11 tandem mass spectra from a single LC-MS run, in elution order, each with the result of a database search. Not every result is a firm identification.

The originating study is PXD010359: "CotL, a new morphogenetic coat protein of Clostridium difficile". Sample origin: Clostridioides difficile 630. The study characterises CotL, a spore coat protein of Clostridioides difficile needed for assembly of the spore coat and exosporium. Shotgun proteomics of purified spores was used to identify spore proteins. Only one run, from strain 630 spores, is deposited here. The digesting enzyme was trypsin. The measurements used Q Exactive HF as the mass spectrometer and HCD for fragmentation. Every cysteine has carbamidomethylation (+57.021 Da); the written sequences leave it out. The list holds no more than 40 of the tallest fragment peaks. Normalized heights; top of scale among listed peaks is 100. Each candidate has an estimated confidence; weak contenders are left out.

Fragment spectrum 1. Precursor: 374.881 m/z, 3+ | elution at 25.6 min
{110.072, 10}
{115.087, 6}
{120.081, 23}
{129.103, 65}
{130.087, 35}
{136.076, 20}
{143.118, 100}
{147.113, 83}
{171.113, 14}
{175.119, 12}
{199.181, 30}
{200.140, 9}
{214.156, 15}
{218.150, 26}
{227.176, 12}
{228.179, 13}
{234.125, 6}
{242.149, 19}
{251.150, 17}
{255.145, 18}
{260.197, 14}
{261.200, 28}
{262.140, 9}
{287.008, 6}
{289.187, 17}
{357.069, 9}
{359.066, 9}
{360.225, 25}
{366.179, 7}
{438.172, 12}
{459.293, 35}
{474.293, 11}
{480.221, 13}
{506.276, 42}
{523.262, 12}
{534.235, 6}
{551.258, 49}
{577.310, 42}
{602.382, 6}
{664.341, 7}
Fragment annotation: 147.11: y(1); 218.15: y(2); 289.19: y(3); 360.23: y(4); 459.29: y(5); 251.15: b(2); 366.18: b(3); 480.22: b(4); 551.26: b(5); 664.34: b(6); 129.10: y(1)-H2O; 130.09: y(1)-NH3; 200.14: y(2)-H2O; 534.24: b(5)-NH3; 523.26: a(5); 242.15: int(VAA); 438.17: int(HDNA); 110.07: immonium H
Top candidate: IHDNAIVAAAK 99%
Modified residues: none; Calculated monoisotopic mass: 1121.6193 Da; Intensity explained: 50%; Species: Clostridioides difficile

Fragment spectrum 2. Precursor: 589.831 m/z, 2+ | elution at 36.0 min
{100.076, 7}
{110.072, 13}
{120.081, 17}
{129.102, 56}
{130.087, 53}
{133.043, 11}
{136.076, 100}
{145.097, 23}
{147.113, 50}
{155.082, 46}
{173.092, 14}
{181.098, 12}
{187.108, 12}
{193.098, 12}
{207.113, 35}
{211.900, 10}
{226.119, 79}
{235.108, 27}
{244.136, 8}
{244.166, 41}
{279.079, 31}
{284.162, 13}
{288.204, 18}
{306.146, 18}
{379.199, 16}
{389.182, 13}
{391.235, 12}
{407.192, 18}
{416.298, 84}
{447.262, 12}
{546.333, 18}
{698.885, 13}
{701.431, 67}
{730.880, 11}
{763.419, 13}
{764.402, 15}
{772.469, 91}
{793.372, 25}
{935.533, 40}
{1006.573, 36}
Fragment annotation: 147.11: y(1); 416.30: y(3); 701.43: y(6); 772.47: y(7); 935.53: y(8); 1006.57: y(9); 173.09: b(2); 407.19: b(4); 129.10: y(1)-H2O; 130.09: y(1)-NH3; 155.08: b(2)-H2O; 226.12: b(3)-H2O; 389.18: b(4)-H2O; 145.10: a(2); 379.20: a(4); 207.11: int(AY-CO); 235.11: int(AY); 306.15: int(AYA); 136.08: immonium Y
Top candidate: ATAYALGDIRK 99%
Modified residues: none; Calculated monoisotopic mass: 1177.6455 Da; Intensity explained: 73%; Species: Clostridioides difficile

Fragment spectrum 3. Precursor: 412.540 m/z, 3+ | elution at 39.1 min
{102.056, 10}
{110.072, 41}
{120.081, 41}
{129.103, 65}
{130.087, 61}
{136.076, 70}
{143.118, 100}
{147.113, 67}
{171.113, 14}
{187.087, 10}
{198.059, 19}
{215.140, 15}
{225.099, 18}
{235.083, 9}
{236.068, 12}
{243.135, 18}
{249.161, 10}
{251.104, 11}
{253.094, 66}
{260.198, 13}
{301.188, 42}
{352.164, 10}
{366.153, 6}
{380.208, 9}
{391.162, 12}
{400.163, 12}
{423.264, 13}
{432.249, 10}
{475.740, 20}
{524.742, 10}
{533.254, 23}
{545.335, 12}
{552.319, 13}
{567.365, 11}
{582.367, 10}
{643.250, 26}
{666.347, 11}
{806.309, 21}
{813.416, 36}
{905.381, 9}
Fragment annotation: 147.11: y(1); 260.20: y(2); 423.26: y(3); 666.35: y(5); 813.42: y(6); 475.74: y(7)(2+); 533.25: y(8)(2+); 171.11: b(2); 129.10: y(1)-H2O; 130.09: y(1)-NH3; 524.74: y(8)-NH3(2+); 143.12: a(2); 225.10: int(DH-CO); 253.09: int(DH); 352.16: int(VDH); 391.16: int(FNE); 400.16: int(DHF); 102.06: immonium E; 110.07: immonium H; 120.08: immonium F; 136.08: immonium Y
Top candidate: AVDHFNEYIK 99%
Modified residues: none; Calculated monoisotopic mass: 1234.5982 Da; Intensity explained: 72%; Species: Clostridioides difficile

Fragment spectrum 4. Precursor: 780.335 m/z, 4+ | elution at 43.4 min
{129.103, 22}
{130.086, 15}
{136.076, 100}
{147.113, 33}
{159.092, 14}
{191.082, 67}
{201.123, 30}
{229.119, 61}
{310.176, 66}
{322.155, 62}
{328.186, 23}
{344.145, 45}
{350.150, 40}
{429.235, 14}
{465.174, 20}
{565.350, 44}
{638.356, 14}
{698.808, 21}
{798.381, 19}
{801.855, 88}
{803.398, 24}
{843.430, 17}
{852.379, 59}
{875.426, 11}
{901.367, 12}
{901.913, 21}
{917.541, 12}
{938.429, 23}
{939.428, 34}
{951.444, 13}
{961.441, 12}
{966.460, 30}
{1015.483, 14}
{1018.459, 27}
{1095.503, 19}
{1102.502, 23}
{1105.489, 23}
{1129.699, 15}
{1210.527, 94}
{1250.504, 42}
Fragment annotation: 147.11: y(1); 638.36: y(6); 798.38: y(7); 961.44: y(8); 1018.46: y(9); 1105.49: y(10); 129.10: y(1)-H2O; 130.09: y(1)-NH3; 136.08: immonium Y
Top candidate: (+42.01)-M(+15.99)KNNNLNCAATNCAYNTSGYCYAGSIK 60%

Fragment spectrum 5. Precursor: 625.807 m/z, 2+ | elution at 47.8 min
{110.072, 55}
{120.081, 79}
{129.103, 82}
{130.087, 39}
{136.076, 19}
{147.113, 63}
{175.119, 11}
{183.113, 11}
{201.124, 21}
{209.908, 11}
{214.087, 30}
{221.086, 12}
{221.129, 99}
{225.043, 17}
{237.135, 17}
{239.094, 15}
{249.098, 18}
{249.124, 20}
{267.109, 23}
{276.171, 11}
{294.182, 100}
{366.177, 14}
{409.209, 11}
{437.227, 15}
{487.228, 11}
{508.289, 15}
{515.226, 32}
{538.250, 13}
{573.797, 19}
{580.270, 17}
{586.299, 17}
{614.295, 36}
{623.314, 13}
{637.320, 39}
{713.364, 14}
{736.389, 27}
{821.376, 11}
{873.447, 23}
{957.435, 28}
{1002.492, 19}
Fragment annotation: 147.11: y(1); 294.18: y(2); 409.21: y(3); 538.25: y(4); 637.32: y(5); 736.39: y(6); 873.45: y(7); 437.23: y(7)(2+); 1002.49: y(8); 249.12: b(2); 515.23: b(4); 614.30: b(5); 713.36: b(6); 957.44: b(8); 129.10: y(1)-H2O; 130.09: y(1)-NH3; 276.17: y(2)-H2O; 221.13: a(2); 487.23: a(4); 586.30: a(5); 237.14: int(HV); 249.10: int(EH-H2O); 267.11: int(EH); 366.18: int(EHV); 110.07: immonium H; 120.08: immonium F
Top candidate: TFEHVVEDFK 99%
Modified residues: none; Calculated monoisotopic mass: 1249.5979 Da; Intensity explained: 80%; Species: Clostridioides difficile

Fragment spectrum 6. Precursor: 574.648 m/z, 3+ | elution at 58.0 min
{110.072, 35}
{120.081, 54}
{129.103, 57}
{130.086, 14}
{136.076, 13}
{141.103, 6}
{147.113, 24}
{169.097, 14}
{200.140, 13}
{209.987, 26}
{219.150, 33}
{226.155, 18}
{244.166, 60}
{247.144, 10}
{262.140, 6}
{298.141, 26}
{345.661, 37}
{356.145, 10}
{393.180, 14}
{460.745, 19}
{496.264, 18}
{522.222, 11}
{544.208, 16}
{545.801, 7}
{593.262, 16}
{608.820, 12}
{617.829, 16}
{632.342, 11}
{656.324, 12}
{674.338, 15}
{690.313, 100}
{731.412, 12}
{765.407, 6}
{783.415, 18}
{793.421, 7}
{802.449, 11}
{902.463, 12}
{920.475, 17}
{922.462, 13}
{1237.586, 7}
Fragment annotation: 147.11: y(1); 244.17: y(2); 632.34: y(6); 731.41: y(7); 802.45: y(8); 226.16: b(2); 920.48: b(8); 460.75: b(8)(2+); 496.26: b(9)(2+); 545.80: b(10)(2+); 617.83: b(12)(2+); 129.10: y(1)-H2O; 130.09: y(1)-NH3; 169.10: b(3)-H2O(2+); 765.41: b(7)-H2O; 608.82: b(12)-H2O(2+); 674.34: b(13)-H2O(2+); 356.15: int(PEE); 110.07: immonium H
Top candidate: KPEEVISHAVSGMLPK 99%
Modified residues: none; Calculated monoisotopic mass: 1720.9182 Da; Intensity explained: 46%; Species: Clostridioides difficile

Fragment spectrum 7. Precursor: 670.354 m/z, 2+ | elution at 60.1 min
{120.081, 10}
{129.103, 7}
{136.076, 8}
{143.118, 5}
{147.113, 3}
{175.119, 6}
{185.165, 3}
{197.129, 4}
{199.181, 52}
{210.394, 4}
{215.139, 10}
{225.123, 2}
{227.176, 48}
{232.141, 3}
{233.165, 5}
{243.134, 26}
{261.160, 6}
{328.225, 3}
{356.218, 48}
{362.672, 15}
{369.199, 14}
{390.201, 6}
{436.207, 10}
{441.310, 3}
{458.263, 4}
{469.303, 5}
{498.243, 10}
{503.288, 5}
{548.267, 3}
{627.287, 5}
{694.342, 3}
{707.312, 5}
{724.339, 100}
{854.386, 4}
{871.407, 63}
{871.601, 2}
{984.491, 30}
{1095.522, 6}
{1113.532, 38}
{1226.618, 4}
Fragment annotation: 175.12: y(1); 232.14: y(2); 369.20: y(3); 498.24: y(4); 627.29: y(5); 724.34: y(6); 362.67: y(6)(2+); 871.41: y(7); 436.21: y(7)(2+); 984.49: y(8); 1113.53: y(9); 1226.62: y(10); 227.18: b(2); 356.22: b(3); 469.30: b(4); 707.31: y(6)-NH3; 854.39: y(7)-NH3; 1095.52: y(9)-H2O; 548.27: y(9)-H2O(2+); 199.18: a(2); 328.23: a(3); 441.31: a(4); 215.14: int(LE-CO); 225.12: int(LE-H2O); 233.17: int(IF-CO); 243.13: int(LE); 261.16: int(IF); 390.20: int(EIF); 503.29: int(LEIF); 120.08: immonium F
Top candidate: ILEIFPEEHGR 99%
Modified residues: none; Calculated monoisotopic mass: 1338.6932 Da; Intensity explained: 93%; Species: Clostridioides difficile

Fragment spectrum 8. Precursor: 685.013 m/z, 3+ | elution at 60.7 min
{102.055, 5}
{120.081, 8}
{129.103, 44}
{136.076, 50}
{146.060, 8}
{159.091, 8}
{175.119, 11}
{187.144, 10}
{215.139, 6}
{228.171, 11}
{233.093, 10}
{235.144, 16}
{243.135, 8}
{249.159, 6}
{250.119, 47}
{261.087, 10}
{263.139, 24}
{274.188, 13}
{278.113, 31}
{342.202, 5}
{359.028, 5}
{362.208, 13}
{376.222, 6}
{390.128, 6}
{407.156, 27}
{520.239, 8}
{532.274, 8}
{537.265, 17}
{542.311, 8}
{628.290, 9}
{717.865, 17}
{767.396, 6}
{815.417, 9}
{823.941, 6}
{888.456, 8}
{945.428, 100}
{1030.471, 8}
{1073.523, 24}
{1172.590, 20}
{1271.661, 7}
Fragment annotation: 175.12: y(1); 274.19: y(2); 532.27: y(4); 945.43: y(8); 1073.52: y(9); 537.27: y(9)(2+); 1172.59: y(10); 1271.66: y(11); 717.87: y(12)(2+); 767.40: y(13)(2+); 823.94: y(14)(2+); 888.46: y(15)(2+); 278.11: b(2); 407.16: b(3); 520.24: b(4); 261.09: b(2)-NH3; 390.13: b(3)-NH3; 250.12: a(2); 215.14: int(EL-CO); 228.17: int(VK); 235.14: int(VY-CO); 243.14: int(EL); 263.14: int(VY); 342.20: int(ELV); 362.21: int(VYV); 376.22: int(LVY); 102.06: immonium E; 136.08: immonium Y
Top candidate: NYELVYVVKPNSDEEVR 99%
Modified residues: none; Calculated monoisotopic mass: 2052.0164 Da; Intensity explained: 79%; Species: Clostridioides difficile

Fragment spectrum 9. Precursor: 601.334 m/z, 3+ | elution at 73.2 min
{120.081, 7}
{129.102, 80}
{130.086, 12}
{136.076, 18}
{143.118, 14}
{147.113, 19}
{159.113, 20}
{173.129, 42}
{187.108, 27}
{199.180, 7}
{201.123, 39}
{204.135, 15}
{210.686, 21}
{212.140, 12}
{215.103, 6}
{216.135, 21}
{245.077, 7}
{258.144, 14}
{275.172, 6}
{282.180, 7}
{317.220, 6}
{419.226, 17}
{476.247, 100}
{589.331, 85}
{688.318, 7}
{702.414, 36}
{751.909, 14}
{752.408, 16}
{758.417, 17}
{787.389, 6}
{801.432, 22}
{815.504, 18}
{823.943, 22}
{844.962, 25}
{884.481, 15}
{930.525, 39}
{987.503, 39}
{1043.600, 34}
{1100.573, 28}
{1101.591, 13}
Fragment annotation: 147.11: y(1); 275.17: y(2); 419.23: y(4); 476.25: y(5); 589.33: y(6); 702.41: y(7); 815.50: y(8); 930.53: y(9); 1043.60: y(10); 751.91: y(14)(2+); 801.43: y(15)(2+); 844.96: y(16)(2+); 201.12: b(2); 987.50: b(9); 1100.57: b(10); 129.10: y(1)-H2O; 130.09: y(1)-NH3; 258.14: y(2)-NH3; 282.18: b(3)-H2O; 173.13: a(2); 159.11: int(SV-CO); 187.11: int(SV); 215.10: int(VD); 216.14: int(SK); 245.08: int(DE); 752.41: y(14)(2+) iso1
Top candidate: LSVDESKIDIILGGSQK 99%
Modified residues: none; Calculated monoisotopic mass: 1800.9833 Da; Intensity explained: 81%; Species: Clostridioides difficile

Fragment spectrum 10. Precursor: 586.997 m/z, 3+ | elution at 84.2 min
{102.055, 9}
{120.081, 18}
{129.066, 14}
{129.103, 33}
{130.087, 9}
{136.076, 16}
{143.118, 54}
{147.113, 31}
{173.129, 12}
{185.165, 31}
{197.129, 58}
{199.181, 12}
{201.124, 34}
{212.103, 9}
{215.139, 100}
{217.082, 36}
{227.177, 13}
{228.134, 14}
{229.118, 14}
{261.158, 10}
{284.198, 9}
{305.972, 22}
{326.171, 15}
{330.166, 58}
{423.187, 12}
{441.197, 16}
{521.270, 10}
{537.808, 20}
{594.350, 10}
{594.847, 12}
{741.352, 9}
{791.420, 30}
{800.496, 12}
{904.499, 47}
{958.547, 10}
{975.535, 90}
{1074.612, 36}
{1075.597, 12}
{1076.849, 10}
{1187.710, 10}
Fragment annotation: 147.11: y(1); 261.16: y(2); 521.27: y(4); 791.42: y(6); 904.50: y(7); 975.54: y(8); 1074.61: y(9); 537.81: y(9)(2+); 1187.71: y(10); 594.35: y(10)(2+); 129.10: y(1)-H2O; 130.09: y(1)-NH3; 326.17: b(3)-H2O; 441.20: b(4)-H2O; 102.06: a(1); 215.14: a(2); 199.18: int(LL-CO); 201.12: int(DL-CO); 217.08: int(TD); 227.18: int(LL); 228.13: int(IN); 229.12: int(DL); 284.20: int(LVA); 330.17: int(ITD); 136.08: immonium Y; 594.85: y(10)(2+) iso1
Top candidate: EITDLLVAINRPYNK 99%
Modified residues: none; Calculated monoisotopic mass: 1757.9676 Da; Intensity explained: 71%; Species: Clostridioides difficile

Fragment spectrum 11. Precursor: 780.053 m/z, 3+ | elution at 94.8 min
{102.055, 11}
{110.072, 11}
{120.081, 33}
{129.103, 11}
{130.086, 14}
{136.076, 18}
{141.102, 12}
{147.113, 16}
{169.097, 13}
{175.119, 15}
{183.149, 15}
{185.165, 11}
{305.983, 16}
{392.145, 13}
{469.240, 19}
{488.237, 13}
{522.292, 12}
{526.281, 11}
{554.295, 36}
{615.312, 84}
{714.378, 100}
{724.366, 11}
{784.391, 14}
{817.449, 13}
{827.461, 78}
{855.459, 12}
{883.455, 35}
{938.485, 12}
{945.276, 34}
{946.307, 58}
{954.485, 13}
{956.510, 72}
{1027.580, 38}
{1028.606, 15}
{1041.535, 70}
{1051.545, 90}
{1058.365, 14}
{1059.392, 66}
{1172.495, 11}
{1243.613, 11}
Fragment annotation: 147.11: y(1); 522.29: y(4); 784.39: y(6); 883.46: y(7); 954.49: y(8); 1051.55: y(9); 526.28: y(9)(2+); 554.30: b(5); 855.46: b(8); 1041.54: b(10); 129.10: y(1)-H2O; 130.09: y(1)-NH3; 469.24: y(8)-NH3(2+); 724.37: b(7)-H2O; 827.46: a(8); 392.15: int(FDE); 102.06: immonium E; 120.08: immonium F
Top candidate: TPQNISTLADVM(+15.99)PAVFDEFVK 90%
Modified residues: oxidation on M12; Calculated monoisotopic mass: 2337.1562 Da; Intensity explained: 43%; Species: Clostridioides difficile